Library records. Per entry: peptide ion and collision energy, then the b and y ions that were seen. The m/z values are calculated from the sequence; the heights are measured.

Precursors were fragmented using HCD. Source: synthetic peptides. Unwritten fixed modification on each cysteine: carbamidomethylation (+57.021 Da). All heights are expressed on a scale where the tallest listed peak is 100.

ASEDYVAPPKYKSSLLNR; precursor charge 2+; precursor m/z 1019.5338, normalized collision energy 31
m/z 1472.86; relInt 9; ion y13
m/z 1373.79; relInt 35; ion y12
m/z 1302.75; relInt 100; ion y11
m/z 1205.70; relInt 19; ion y10
m/z 1108.65; relInt 4; ion y9
m/z 984.02; relInt 1; ion y17(2+)
m/z 980.55; relInt 12; ion y8
m/z 940.50; relInt 3; ion y16(2+)
m/z 875.98; relInt 4; ion y15(2+)
m/z 818.46; relInt 10; ion y14(2+)
m/z 817.49; relInt 7; ion y7
m/z 736.93; relInt 3; ion y13(2+)
m/z 736.31; relInt 6; ion b7
m/z 689.39; relInt 7; ion y6
m/z 687.40; relInt 19; ion y12(2+)
m/z 665.28; relInt 11; ion b6
m/z 651.88; relInt 86; ion y11(2+)
m/z 603.35; relInt 12; ion y10(2+)
m/z 602.36; relInt 2; ion y5
m/z 566.21; relInt 19; ion b5
m/z 554.83; relInt 3; ion y9(2+)
m/z 403.15; relInt 18; ion b4
m/z 289.16; relInt 1; ion y2
m/z 175.12; relInt 5; ion y1
m/z 159.08; relInt 3; ion b2

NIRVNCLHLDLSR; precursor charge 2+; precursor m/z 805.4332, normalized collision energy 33
m/z 1435.75; relInt 7; ion b12
m/z 1235.63; relInt 81; ion b10
m/z 1226.63; relInt 27; ion y10
m/z 1127.56; relInt 14; ion y9
m/z 1120.60; relInt 5; ion b9
m/z 1013.52; relInt 8; ion y8
m/z 1007.52; relInt 13; ion b8
m/z 870.46; relInt 15; ion b7
m/z 757.38; relInt 6; ion b6
m/z 748.41; relInt 5; ion y12(2+)
m/z 740.40; relInt 16; ion y6
m/z 718.38; relInt 7; ion b12(2+)
m/z 691.87; relInt 11; ion y11(2+)
m/z 674.86; relInt 12; ion b11(2+)
m/z 618.32; relInt 46; ion b10(2+)
m/z 613.82; relInt 8; ion y10(2+)
m/z 603.35; relInt 9; ion y5
m/z 504.26; relInt 21; ion b8(2+)
m/z 490.26; relInt 23; ion y4
m/z 384.24; relInt 12; ion b3
m/z 375.24; relInt 100; ion y3
m/z 262.15; relInt 6; ion y2
m/z 228.13; relInt 11; ion b2
m/z 175.12; relInt 45; ion y1

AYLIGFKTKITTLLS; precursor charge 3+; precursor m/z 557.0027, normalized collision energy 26
m/z 1135.69; relInt 3; ion b10
m/z 894.51; relInt 3; ion b8
m/z 799.48; relInt 4; ion y14(2+)
m/z 782.48; relInt 13; ion b14(2+)
m/z 725.94; relInt 48; ion b13(2+)
m/z 717.95; relInt 46; ion y13(2+)
m/z 669.40; relInt 14; ion b12(2+)
m/z 661.41; relInt 17; ion y12(2+)
m/z 618.87; relInt 3; ion b11(2+)
m/z 604.87; relInt 7; ion y11(2+)
m/z 518.30; relInt 10; ion b5
m/z 461.28; relInt 23; ion b4
m/z 348.19; relInt 100; ion b3
m/z 235.11; relInt 76; ion b2
m/z 219.13; relInt 28; ion y2
m/z 106.05; relInt 67; ion y1

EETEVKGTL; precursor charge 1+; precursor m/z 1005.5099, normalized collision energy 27
m/z 874.42; relInt 54; ion b8
m/z 773.37; relInt 39; ion b7
m/z 588.25; relInt 68; ion b5
m/z 517.33; relInt 46; ion y5
m/z 489.18; relInt 70; ion b4
m/z 418.27; relInt 100; ion y4
m/z 259.09; relInt 11; ion b2

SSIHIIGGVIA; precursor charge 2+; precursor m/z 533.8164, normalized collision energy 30
m/z 977.58; relInt 3; ion b10
m/z 864.49; relInt 100; ion b9
m/z 765.43; relInt 39; ion b8
m/z 708.40; relInt 4; ion b7
m/z 651.38; relInt 17; ion b6
m/z 538.30; relInt 23; ion b5
m/z 432.75; relInt 3; ion b9(2+)
m/z 425.21; relInt 11; ion b4
m/z 383.22; relInt 2; ion b8(2+)
m/z 203.14; relInt 35; ion y2

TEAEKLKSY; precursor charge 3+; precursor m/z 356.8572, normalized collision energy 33
m/z 767.43; relInt 10; ion y6
m/z 638.39; relInt 30; ion y5
m/z 510.29; relInt 21; ion y4
m/z 484.26; relInt 5; ion y8(2+)
m/z 419.74; relInt 12; ion y7(2+)
m/z 397.21; relInt 37; ion y3
m/z 384.22; relInt 4; ion y6(2+)
m/z 319.70; relInt 6; ion y5(2+)
m/z 269.11; relInt 35; ion y2
m/z 231.10; relInt 24; ion b2
m/z 199.11; relInt 3; ion y3(2+)
m/z 182.08; relInt 100; ion y1

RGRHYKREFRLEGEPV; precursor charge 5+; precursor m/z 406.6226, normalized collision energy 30
m/z 605.99; relInt 89; ion y14(3+)
m/z 605.66; relInt 100; ion b14(3+)
m/z 562.64; relInt 36; ion b13(3+)
m/z 553.96; relInt 6; ion y13(3+)
m/z 543.63; relInt 8; ion b12(3+)
m/z 500.62; relInt 8; ion b11(3+)
m/z 462.93; relInt 16; ion b10(3+)
m/z 370.23; relInt 11; ion b3
m/z 361.87; relInt 9; ion b8(3+)
m/z 318.85; relInt 10; ion b7(3+)
m/z 215.14; relInt 52; ion y2
m/z 214.13; relInt 7; ion b2
m/z 185.62; relInt 39; ion b3(2+)
m/z 118.09; relInt 24; ion y1

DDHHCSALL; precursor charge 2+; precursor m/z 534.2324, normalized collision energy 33
m/z 936.36; relInt 16; ion b8
m/z 823.28; relInt 100; ion b7
m/z 752.24; relInt 24; ion b6
m/z 665.21; relInt 14; ion b5
m/z 505.18; relInt 24; ion b4
m/z 468.69; relInt 15; ion b8(2+)
m/z 412.14; relInt 80; ion b7(2+)
m/z 376.62; relInt 84; ion b6(2+)
m/z 368.12; relInt 31; ion b3
m/z 333.11; relInt 15; ion b5(2+)
m/z 253.09; relInt 3; ion b4(2+)
m/z 245.19; relInt 37; ion y2
m/z 231.06; relInt 4; ion b2
m/z 132.10; relInt 49; ion y1

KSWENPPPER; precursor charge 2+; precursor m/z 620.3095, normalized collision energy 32
m/z 1111.52; relInt 35; ion y9
m/z 1065.50; relInt 3; ion b9
m/z 1024.48; relInt 21; ion y8
m/z 839.40; relInt 7; ion b7
m/z 838.41; relInt 22; ion y7
m/z 742.35; relInt 4; ion b6
m/z 709.36; relInt 36; ion y6
m/z 645.30; relInt 8; ion b5
m/z 595.32; relInt 100; ion y5
m/z 556.26; relInt 2; ion y9(2+)
m/z 531.26; relInt 9; ion b4
m/z 512.75; relInt 1; ion y8(2+)
m/z 498.27; relInt 20; ion y4
m/z 402.21; relInt 4; ion b3
m/z 401.21; relInt 6; ion y3
m/z 355.19; relInt 1; ion y6(2+)
m/z 304.16; relInt 1; ion y2
m/z 298.16; relInt 3; ion y5(2+)
m/z 216.13; relInt 5; ion b2
m/z 175.12; relInt 13; ion y1

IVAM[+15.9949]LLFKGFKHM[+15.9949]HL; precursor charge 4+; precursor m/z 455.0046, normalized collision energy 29
m/z 1273.69; relInt 2; ion y10
m/z 1160.60; relInt 4; ion y9
m/z 1013.53; relInt 4; ion y8
m/z 885.44; relInt 17; ion y7
m/z 828.42; relInt 3; ion y6
m/z 802.93; relInt 27; ion y13(2+)
m/z 767.41; relInt 29; ion y12(2+)
m/z 693.89; relInt 100; ion y11(2+)
m/z 681.35; relInt 6; ion y5
m/z 637.35; relInt 74; ion y10(2+)
m/z 632.88; relInt 7; ion b11(2+)
m/z 580.81; relInt 55; ion y9(2+)
m/z 568.64; relInt 32; ion y14(3+)
m/z 562.64; relInt 2; ion b14(3+)
m/z 553.26; relInt 21; ion y4
m/z 544.32; relInt 6; ion b5
m/z 535.62; relInt 81; ion y13(3+)
m/z 511.94; relInt 33; ion y12(3+)
m/z 507.27; relInt 20; ion y8(2+)
m/z 462.93; relInt 7; ion y11(3+)
m/z 443.22; relInt 11; ion y7(2+)
m/z 431.23; relInt 8; ion b4
m/z 425.23; relInt 2; ion y10(3+)
m/z 416.20; relInt 15; ion y3
m/z 414.71; relInt 1; ion y6(2+)
m/z 387.54; relInt 2; ion y9(3+)
m/z 341.18; relInt 3; ion y5(2+)
m/z 284.20; relInt 4; ion b3
m/z 277.13; relInt 11; ion y4(2+)
m/z 269.16; relInt 37; ion y2
m/z 213.16; relInt 54; ion b2
m/z 132.10; relInt 21; ion y1

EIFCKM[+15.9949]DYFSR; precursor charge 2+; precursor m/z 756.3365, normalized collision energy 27
m/z 1337.55; relInt 1; ion b10
m/z 1269.54; relInt 16; ion y9
m/z 1250.52; relInt 1; ion b9
m/z 1122.47; relInt 19; ion y8
m/z 1103.45; relInt 1; ion b8
m/z 962.44; relInt 18; ion y7
m/z 940.39; relInt 7; ion b7
m/z 834.35; relInt 26; ion y6
m/z 825.36; relInt 2; ion b6
m/z 691.82; relInt 18; ion y10(2+)
m/z 687.31; relInt 16; ion y5
m/z 678.33; relInt 3; ion b5
m/z 635.27; relInt 100; ion y9(2+)
m/z 572.28; relInt 30; ion y4
m/z 561.74; relInt 29; ion y8(2+)
m/z 550.23; relInt 4; ion b4
m/z 481.72; relInt 7; ion y7(2+)
m/z 409.22; relInt 9; ion y3
m/z 390.20; relInt 7; ion b3
m/z 262.15; relInt 8; ion y2
m/z 243.13; relInt 28; ion b2
m/z 175.12; relInt 7; ion y1